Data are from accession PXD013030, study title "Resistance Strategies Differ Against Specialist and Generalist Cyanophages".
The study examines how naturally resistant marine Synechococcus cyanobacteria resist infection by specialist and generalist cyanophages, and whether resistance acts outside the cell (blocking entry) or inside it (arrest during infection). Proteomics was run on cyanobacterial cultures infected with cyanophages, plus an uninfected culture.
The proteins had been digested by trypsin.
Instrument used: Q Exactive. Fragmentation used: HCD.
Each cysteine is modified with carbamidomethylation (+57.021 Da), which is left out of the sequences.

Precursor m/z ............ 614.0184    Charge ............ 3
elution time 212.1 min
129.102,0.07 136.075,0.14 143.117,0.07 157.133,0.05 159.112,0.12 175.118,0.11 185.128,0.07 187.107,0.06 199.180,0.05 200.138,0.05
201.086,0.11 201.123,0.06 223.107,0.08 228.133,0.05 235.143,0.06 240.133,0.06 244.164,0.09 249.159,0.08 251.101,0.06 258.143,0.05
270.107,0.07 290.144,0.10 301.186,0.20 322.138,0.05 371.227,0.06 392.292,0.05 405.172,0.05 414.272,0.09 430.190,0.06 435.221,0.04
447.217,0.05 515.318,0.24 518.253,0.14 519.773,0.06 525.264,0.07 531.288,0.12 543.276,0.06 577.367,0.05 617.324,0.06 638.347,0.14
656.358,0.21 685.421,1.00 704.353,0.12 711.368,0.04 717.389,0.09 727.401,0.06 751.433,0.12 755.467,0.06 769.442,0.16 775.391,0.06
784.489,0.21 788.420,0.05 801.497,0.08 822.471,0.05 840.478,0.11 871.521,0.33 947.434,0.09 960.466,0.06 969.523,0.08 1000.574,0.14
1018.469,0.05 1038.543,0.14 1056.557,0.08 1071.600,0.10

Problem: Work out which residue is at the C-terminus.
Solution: K (lysine).

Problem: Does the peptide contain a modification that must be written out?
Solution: No, there is none to report.

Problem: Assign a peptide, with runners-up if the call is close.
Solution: EKGIDILAESVAVTLGPK, secure

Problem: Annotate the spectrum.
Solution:
y2	244.164
y3	301.186
y4	414.272
y5	515.318
y7	685.421
y8	784.489
y9	871.521
y11	1071.600
b2	258.143
b5	543.276
b6	656.358
b7	769.442
b8	840.478
b9	969.523
b10	1056.557
y1-18	129.102
y5-18^2	249.159
b2-18	240.133
b5-18	525.264
b6-18	638.347
b7-18	751.433
b8-18	822.471
b10-18	1038.543
b10-18^2	519.773
int(LA-28)	157.133
int(SV-28)	159.112
int(LA)	185.128
int(SV)	187.107
int(AE)	201.086
int(VT)	201.123
int(VAVT)	371.227

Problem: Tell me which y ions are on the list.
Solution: y2, y3, y4, y5, y7, y8, y9 and y11.

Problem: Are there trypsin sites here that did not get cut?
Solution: Missed cleavage count: 1; located after K2.

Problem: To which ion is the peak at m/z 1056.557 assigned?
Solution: m/z 1056.557 corresponds to b10, i.e. the first 10 residues (EKGIDILAES), charge 1+.

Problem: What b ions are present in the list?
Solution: b2, b5, b6, b7, b8, b9 and b10.